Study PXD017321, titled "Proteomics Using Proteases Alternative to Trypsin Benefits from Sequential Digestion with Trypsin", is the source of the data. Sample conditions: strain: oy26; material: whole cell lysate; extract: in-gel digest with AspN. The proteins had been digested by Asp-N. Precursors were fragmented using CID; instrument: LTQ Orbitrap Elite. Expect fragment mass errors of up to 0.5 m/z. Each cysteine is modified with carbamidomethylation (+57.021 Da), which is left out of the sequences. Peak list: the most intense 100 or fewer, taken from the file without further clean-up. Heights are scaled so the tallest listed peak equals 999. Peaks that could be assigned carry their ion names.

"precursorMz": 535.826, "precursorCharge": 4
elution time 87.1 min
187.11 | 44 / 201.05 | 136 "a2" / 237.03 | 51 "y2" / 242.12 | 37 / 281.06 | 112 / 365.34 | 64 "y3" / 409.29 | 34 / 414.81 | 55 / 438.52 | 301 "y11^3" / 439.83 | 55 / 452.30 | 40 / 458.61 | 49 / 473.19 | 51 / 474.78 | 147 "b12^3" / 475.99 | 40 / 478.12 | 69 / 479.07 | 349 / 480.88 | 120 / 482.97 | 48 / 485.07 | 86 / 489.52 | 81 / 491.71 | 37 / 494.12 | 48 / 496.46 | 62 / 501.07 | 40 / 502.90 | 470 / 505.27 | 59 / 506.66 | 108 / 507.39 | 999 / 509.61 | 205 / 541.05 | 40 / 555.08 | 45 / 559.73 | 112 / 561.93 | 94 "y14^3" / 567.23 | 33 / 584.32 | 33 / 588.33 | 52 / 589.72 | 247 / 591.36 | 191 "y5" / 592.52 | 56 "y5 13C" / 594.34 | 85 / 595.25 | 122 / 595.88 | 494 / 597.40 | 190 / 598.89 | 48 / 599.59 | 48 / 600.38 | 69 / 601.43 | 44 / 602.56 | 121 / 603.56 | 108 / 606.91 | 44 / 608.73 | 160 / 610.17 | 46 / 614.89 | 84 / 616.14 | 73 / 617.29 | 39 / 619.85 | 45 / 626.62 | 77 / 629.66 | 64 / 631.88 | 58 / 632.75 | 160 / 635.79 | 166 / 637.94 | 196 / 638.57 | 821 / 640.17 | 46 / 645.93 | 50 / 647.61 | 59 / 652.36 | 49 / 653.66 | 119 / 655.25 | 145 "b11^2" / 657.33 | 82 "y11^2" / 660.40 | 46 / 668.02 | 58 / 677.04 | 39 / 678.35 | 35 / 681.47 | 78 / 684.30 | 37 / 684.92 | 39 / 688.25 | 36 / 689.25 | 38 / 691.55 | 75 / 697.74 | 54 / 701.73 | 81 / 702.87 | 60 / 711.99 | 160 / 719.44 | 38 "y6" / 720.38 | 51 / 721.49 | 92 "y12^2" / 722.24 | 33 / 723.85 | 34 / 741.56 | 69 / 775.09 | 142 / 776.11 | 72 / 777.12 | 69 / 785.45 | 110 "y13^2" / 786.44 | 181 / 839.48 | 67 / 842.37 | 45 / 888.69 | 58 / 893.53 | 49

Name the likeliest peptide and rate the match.
DIKTIQEIRPNLKLIKFA - very strong, 99%

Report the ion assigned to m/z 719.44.
The peak at m/z 719.44 is assigned to y6, which represents the last 6 residues (KLIKFA), charge 1+.